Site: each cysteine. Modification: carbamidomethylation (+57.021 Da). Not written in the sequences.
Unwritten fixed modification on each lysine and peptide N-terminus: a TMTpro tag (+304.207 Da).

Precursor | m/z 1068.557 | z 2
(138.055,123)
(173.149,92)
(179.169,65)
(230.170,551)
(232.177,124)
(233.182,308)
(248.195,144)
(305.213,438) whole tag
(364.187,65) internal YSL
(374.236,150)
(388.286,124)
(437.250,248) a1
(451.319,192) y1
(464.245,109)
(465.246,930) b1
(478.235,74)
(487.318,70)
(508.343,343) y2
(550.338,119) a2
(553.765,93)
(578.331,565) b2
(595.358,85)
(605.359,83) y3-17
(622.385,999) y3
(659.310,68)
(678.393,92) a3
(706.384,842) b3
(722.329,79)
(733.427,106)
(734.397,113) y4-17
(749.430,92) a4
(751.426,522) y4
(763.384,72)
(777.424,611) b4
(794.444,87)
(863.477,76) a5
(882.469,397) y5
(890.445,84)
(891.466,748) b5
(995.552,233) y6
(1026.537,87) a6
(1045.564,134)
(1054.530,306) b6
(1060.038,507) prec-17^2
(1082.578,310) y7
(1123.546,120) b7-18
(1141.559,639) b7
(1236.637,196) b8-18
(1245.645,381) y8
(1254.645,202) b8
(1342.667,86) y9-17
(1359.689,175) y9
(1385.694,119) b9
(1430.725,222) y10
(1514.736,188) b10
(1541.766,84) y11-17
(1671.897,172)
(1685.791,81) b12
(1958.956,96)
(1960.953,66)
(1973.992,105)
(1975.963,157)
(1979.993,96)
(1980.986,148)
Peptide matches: {"CIQANYSLMENGK": 0.99}
PTMs: only the fixed ones
Calculated monoisotopic mass: 2135.1000 Da
Bond coverage: 12 of 12
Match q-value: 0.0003
Protein: Apolipoprotein D (APOD, P05090)
Protein positions: 61-73
Protein's organism: Homo sapiens
Observed mass: 2135.099 Da
Order not fixed by the main ion series: none

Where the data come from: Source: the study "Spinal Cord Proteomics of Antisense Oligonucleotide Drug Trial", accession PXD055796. The sample was taken from Homo sapiens. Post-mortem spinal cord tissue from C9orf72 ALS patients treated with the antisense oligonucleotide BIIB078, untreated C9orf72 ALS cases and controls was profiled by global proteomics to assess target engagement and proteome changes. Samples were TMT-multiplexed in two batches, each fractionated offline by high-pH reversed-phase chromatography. Conditions of this sample: run type: fraction series; material: spinal cord tissue; extract: high-pH reversed-phase peptide fraction; fraction: 87. Digestion: trypsin. Spectra from Orbitrap Astral, fragmentation method HCD.